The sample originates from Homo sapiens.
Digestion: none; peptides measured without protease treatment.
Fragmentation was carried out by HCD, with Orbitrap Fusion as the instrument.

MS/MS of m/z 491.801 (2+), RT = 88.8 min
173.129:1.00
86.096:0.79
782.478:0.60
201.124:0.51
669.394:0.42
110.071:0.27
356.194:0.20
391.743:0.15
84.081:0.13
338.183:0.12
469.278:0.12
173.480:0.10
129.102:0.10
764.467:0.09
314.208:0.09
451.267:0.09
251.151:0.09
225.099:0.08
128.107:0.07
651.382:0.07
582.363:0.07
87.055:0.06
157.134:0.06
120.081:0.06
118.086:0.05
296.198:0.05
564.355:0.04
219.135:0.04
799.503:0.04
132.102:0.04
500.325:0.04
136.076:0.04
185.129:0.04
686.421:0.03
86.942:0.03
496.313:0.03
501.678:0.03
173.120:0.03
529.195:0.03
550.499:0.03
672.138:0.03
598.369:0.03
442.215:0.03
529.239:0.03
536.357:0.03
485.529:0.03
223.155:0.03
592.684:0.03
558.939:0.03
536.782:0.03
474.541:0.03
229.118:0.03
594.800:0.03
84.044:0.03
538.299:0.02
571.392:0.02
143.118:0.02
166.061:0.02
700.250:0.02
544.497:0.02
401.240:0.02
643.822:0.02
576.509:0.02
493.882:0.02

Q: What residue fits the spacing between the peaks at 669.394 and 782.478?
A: Between the peaks lies a gap of 113.084, matching leucine or isoleucine (L/I), for which the residue mass is 113.084.

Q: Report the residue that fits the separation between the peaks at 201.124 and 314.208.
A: Taking the difference yields 113.084, in agreement with leucine or isoleucine (L/I), residue mass 113.084.

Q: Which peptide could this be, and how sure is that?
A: SIIVTLHIS [0.85]; alternatively SLLSHLLSL [0.05]
Another sequence also explains some of the peaks.

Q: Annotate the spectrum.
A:
219.135 → y2
356.194 → y3
469.278 → y4
669.394 → y6
782.478 → y7
391.743 → y7++
201.124 → b2
314.208 → b3
764.467 → b7
338.183 → y3-H2O
451.267 → y4-H2O
651.382 → y6-H2O
296.198 → b3-H2O
496.313 → b5-H2O
173.129 → a2
223.155 → LH-CO internal
251.151 → LH internal
86.096 → immonium L/I
110.071 → immonium H

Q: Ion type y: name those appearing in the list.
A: y2, y3, y4, y6 and y7.

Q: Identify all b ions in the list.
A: b2, b3 and b7.